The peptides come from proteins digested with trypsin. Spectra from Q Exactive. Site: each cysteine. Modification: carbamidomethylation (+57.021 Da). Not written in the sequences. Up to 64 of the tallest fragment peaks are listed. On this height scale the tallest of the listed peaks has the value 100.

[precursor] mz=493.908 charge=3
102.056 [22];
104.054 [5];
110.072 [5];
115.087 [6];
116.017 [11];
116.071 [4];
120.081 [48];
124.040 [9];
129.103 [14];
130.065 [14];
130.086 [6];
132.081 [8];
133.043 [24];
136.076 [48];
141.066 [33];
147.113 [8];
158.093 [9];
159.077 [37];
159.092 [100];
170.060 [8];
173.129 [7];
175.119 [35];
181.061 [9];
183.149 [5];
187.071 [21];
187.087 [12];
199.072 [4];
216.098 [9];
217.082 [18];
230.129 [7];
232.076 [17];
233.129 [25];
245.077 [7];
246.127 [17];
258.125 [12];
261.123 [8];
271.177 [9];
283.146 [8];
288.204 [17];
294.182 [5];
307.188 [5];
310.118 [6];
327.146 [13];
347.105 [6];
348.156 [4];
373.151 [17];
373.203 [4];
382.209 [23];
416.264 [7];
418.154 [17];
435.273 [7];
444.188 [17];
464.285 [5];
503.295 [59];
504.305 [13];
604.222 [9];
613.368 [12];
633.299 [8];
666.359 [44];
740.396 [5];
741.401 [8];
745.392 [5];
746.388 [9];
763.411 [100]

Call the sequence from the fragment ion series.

The precursor m/z of 493.908 at charge 3+ translates to a neutral mass of 1478.702 Da.

Start at 19.018 (water plus a proton) and follow the y series from the C-terminus:
y1 175.119: +156.101 = R
y2 288.204: +113.085 = L/I
y3 416.264: +128.060 = Q
y4 503.295: +87.031 = S
y5 666.359: +163.064 = Y
y6 763.411: +97.052 = P
Step from the last y ion to MH+: 716.30 = a gap, left open

In the b series, reading runs from the N-terminus and begins at a proton (1.007):
b? 187.071: +186.064 = a gap, perhaps W, or A + D, or E + G
b? 373.151: +186.080 = W
b? 444.188: +71.037 = A
b? 604.222: +160.034 = C(+57.02)

The complement of y 763.411 lies 113.08 from b 604.222: L/I

These singly charged ions give only part of the sequence: <186.064>WACLPYSQLR. Each L may be isoleucine.

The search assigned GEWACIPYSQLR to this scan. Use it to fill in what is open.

GE accounts for the 186.064 gap (calc. 186.064).
Its calculated mass is 1478.698 Da, and the precursor gives 1478.702.

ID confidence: firm, 99%
Annotated peaks: 102.056 imm(E), 133.043 imm(C(cam)), 136.076 imm(Y), 158.093 y1-NH3+, 159.077 a2+, 159.092 imm(W), 175.119 y1+, 187.071 b2+, 216.098 internal SQ, 230.129 internal WA-CO, 232.076 internal AC, 233.129 internal PY-CO, 258.125 internal WA, 261.123 internal PY, 271.177 y2-NH3+, 288.204 y2+, 348.156 internal PYS, 373.151 b3+, 373.203 y6-H2O++, 382.209 y6++, 416.264 y3+, 418.154 internal WAC, 444.188 b4+, 503.295 y4+, 604.222 b5+, 666.359 y5+, 746.388 y6-NH3+, 763.411 y6+